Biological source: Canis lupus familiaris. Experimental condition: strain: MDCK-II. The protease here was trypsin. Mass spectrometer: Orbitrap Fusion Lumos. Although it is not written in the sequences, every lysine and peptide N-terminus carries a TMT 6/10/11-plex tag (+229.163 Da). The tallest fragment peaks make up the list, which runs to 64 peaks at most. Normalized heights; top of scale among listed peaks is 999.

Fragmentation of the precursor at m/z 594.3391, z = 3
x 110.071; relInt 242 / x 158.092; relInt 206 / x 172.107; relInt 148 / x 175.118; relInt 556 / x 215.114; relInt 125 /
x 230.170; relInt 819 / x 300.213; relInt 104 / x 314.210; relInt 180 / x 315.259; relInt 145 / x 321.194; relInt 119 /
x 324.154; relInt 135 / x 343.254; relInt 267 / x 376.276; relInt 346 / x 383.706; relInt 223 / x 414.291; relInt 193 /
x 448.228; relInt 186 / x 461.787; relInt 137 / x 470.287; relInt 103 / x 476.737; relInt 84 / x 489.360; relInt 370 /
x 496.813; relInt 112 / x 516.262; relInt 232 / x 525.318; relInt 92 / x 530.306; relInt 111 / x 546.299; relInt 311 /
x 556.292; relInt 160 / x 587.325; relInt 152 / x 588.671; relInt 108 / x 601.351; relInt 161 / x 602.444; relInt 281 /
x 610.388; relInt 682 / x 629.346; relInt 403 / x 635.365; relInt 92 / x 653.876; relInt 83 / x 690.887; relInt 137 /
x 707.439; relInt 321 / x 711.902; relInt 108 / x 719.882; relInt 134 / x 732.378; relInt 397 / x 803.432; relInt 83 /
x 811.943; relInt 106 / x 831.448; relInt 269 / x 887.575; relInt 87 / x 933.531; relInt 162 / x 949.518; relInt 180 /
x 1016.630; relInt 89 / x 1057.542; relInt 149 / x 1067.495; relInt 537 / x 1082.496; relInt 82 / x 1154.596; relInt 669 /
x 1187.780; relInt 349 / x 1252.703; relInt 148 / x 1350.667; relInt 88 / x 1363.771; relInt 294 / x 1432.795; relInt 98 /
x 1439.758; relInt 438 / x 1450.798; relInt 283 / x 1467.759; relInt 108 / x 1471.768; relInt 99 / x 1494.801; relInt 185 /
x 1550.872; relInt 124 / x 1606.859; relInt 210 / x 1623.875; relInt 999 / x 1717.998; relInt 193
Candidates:
1. LAGRPPEVWAGSVGR	confident, 99%
Modifications: only the fixed ones | Formula: C77[13C]4H130N23[15N]O21 | Calculated mass: 1779.9947 Da | Error: +0.4 ppm | Bonds covered: 11 of 14 | Residues the ladder does not order: G3-R4, P6-E7, V13-G14
Explained peaks: 230.170 (intact tag), 610.388 (b4-NH3), 1154.596 (y11), 175.118 (y1), 732.378 (y7), 707.439 (b5-NH3), 546.299 (y6), 1363.771 (b11), 1450.798 (b12), 831.448 (y8), 343.254 (b1), 158.092 (y1-NH3), 414.291 (b2), 314.210 (b4(2+)), 933.531 (b7-NH3), 1057.542 (y10), 315.259 (a1), 324.154 (int(PPE)), 719.882 (y14(2+)), 215.114 (y2-NH3), 1432.795 (b12-H2O), 525.318 (b8(2+)), 653.876 (b10(2+))